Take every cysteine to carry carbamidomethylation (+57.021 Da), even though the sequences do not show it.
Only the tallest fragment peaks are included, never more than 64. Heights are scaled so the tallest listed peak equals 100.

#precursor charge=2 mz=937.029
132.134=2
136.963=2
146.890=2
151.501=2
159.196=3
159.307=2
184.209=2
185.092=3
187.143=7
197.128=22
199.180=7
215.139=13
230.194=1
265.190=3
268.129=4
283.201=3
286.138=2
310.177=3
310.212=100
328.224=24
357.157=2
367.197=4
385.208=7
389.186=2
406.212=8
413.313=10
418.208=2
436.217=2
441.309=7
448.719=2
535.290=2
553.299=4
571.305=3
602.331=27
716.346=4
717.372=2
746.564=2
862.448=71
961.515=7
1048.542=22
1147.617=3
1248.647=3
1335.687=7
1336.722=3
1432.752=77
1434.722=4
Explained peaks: y3 +CVK = 406.212, y5 +PV = 602.331, y7 +PY = 862.448, y8 +V = 961.515, y9 +S = 1048.542, y10 +V = 1147.617, y11 +T = 1248.647, y12 +S = 1335.687, y13 +P = 1432.752, b2 +LT = 215.139, b3 +L = 328.224, b4 +L = 441.309, y3-NH3 = 389.186, b2-H2O = 197.128, b3-H2O = 310.212, a2 = 187.143, a4 = 413.313, internal-PS = 185.092, internal-PST-H2O = 268.129, internal-PST = 286.138, internal-PVC = 357.157, internal-PSTV = 385.208, internal-PSTVSV = 571.305, internal-PYPVCV = 716.346
Top hit: LTLLPSTVSVPYPVCVK
Chance of being right: 99%
Modifications: only the fixed ones; Formula: C87H145N19O24S; Matched intensity: 88%; Backbone bonds with an ion: 11 of 16; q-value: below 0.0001; Source protein: 6-phosphogluconolactonase (pgl, O34499); Position in protein: 328-344; Species: Bacillus subtilis; Observed mass: 1872.043 Da

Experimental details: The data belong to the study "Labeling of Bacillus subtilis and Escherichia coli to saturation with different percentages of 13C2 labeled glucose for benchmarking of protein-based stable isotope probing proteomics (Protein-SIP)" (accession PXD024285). Organisms in this study: Escherichia coli and Bacillus subtilis subsp. subtilis 6051-HGW. The sample: strain: ATCC 6051; material: cells; medium: Bacillus minimal medium with glucose; treatment: glucose-2-13C labeling; dose: 0% 13C2 glucose (natural abundance). Cleavage enzyme: trypsin. The fragmentation method was HCD, and the measurements were made on Q Exactive Plus.